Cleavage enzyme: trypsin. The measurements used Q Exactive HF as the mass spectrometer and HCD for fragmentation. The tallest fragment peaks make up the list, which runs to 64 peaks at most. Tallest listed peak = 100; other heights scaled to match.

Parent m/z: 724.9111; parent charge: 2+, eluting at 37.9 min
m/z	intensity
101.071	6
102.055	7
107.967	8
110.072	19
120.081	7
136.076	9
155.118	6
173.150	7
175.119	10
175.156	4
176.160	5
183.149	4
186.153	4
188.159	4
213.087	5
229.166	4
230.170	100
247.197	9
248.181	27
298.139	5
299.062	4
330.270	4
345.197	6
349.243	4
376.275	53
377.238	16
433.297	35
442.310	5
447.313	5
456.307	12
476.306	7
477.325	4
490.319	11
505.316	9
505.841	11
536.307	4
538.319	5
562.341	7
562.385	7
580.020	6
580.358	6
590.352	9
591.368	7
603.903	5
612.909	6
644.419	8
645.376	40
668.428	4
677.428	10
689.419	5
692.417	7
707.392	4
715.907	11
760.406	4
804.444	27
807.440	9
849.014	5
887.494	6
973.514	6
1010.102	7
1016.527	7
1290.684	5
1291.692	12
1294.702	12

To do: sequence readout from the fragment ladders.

A neutral mass of 1447.808 Da follows from the precursor at m/z 724.9111 with charge 2+.

y ions read from the C-terminal end; the starting point is water plus a proton (19.018):
y1 376.275: +357.257 = K(+229.16)
y2 433.297: +57.022 = G
y4 645.376: +212.079 = a gap that may be D + P (this step gives no order)
y5 760.406: +115.030 = D
y7 973.514: +213.108 = a gap that may be G + R, or N + V (this step gives no order)
Last y -> MH+ (whole peptide): 475.30 = a gap that may be F + V, after taking off the terminal +229.16 (this step gives no order)

The b series goes from the N-terminus, and its starting value is a proton (1.007):
b1 377.238: +376.231 = F with the terminal +229.16
b2 476.306: +99.068 = V
b3 590.352: +114.046 = N
b4 689.419: +99.067 = V
b5 804.444: +115.025 = D
b7 1016.527: +212.083 = a gap that may be D + P (this step gives no order)
The whole peptide (MH+ - H2O) lies 414.28 above the last b ion, matching a gap that may be G + K(+229.16) (this step gives no order)

That gives (tmt)-FVNVD{212.083}GK(tmt); these steps do not settle the rest.

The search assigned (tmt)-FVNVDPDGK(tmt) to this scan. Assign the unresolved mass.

Gap 212.083 -> PD (212.080)
The peptide's calculated mass is 1447.808 Da.

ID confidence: 0.99
Labelled peaks: 230.170 is cleaved tag, 376.275 is y1, 645.376 is y4, 433.297 is y2, 804.444 is b5, 377.238 is b1, 715.907 is precursor-18(2+), 590.352 is b3, 120.081 is F immonium, 1016.527 is b7, 476.306 is b2, 973.514 is y7, 689.419 is b4, 349.243 is a1, 760.406 is y5